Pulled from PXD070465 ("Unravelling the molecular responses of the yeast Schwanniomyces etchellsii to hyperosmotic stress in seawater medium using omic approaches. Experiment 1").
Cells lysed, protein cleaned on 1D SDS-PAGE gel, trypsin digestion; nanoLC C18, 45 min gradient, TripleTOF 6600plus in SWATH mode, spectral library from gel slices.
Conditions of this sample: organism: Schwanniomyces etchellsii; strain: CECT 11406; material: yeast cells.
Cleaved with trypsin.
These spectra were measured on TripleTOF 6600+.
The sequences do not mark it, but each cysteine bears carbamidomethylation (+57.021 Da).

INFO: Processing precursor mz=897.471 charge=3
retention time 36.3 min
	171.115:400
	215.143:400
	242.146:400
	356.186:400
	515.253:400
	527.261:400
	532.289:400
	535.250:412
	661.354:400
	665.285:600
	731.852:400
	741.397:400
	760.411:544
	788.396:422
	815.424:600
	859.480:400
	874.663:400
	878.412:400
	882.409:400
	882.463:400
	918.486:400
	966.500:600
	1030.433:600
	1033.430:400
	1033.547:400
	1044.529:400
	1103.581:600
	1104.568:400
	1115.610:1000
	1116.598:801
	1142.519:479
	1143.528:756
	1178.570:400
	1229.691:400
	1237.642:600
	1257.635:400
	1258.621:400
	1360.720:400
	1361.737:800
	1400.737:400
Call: M[+15.9949]PSNLHPLQSGIGNIANAVVEGLAGSK, about even, 60%
Measured neutral mass: 2689.391 Da
Identified fragments:
- 661.35: y7
- 731.85: b14++
- 760.41: y8
- 788.40: b15++
- 859.48: y9
- 1115.61: y12
- 1178.57: b11